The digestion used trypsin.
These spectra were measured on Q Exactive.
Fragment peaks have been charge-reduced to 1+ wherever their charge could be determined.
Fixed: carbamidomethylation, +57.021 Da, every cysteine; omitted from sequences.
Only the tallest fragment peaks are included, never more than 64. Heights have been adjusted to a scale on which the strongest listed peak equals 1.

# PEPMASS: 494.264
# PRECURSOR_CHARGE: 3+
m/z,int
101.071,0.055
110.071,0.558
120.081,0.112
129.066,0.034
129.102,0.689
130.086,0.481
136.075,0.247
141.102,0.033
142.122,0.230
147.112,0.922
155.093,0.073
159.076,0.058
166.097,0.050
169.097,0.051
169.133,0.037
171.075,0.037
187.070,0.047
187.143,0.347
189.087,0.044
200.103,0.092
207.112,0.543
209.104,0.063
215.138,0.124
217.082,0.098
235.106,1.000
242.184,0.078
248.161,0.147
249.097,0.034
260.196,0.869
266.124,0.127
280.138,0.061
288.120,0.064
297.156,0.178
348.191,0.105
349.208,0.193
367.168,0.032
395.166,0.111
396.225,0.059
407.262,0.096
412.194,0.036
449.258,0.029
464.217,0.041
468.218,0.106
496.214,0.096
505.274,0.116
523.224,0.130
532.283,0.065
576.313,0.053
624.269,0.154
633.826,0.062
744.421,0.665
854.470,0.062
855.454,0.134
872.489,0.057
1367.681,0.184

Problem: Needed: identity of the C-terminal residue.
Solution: K, that is, lysine.

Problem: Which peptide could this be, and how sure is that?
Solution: ITDAAHQPAQVTTK
Confidence: 99%
Runners-up: none close

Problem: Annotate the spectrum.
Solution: y(1) +K 147.112, y(2) +T 248.161, y(3) +T 349.208, y(7) 744.421, y(8) +Q 872.489, y(9)(2+) +H 505.274, y(11)(2+) +AA 576.313, y(12)(2+) +D 633.826, y(13) +T 1367.681, b(2) +IT 215.138, y(1)-H2O 129.102, y(1)-NH3 130.086, y(8)-H2O 854.470, y(8)-NH3 855.454, y(10)-NH3(2+) 532.283, a(2) 187.143, int. PA-CO 141.102, int. DA-CO 159.076, int. PA 169.097, int. DA 187.070, int. TD-CO 189.087, int. AQ 200.103, int. AH 209.104, int. TD 217.082, int. HQ 266.124, int. AAH 280.138, int. TDA 288.120, int. QPA 297.156, int. DAAH 395.166, int. PAQV 396.225, imm Q 101.071, imm H 110.071

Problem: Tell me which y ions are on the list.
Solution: y1, y2, y3, y7, y8, y9, y11, y12 and y13.

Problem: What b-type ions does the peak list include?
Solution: b2.